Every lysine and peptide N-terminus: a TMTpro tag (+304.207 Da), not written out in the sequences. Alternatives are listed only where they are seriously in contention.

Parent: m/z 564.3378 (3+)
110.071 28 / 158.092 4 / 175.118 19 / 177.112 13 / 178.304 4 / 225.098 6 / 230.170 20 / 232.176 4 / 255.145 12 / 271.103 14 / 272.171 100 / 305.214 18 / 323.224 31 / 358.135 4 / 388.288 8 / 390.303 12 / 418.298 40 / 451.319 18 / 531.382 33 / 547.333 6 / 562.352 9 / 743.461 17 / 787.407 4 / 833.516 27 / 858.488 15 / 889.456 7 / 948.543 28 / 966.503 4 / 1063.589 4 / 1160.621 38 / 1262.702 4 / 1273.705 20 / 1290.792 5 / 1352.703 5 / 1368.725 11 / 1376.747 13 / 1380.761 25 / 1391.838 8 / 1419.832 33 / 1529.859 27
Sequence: LLPDDKEPR
ID confidence: possible
Next best: ILPDDKEPR (possible)
Neutral mass: 1689.992 Da
Assigned peaks, assuming the first:
y1 +R: 175.12
y2 +P: 272.17
y4 +KE: 833.52
y5 +D: 948.54
y7 +PD: 1160.62
y8 +L: 1273.71
b1 +L: 418.30
b2 +L: 531.38
b4 +PD: 743.46
b5 +D: 858.49
b6 +K: 1290.79
b7 +E: 1419.83
y1-NH3: 158.09
y2-NH3: 255.15
a1: 390.30
a7: 1391.84
internal-KE: 562.35
internal-PDDKE: 889.46
intact tag: 305.21

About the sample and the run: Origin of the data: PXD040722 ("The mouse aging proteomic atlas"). The sample was taken from Mus musculus. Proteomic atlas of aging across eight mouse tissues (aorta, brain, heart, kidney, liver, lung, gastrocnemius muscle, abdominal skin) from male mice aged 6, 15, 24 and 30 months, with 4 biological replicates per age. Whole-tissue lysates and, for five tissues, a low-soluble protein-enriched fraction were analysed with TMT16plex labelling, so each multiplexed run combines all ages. Conditions of this sample: strain: C57BL/6J; genotype: wild type; mixed in run: ages 6, 15, 24 and 30 months. Protein cleavage by trypsin. The peptides were measured on Orbitrap Fusion Lumos.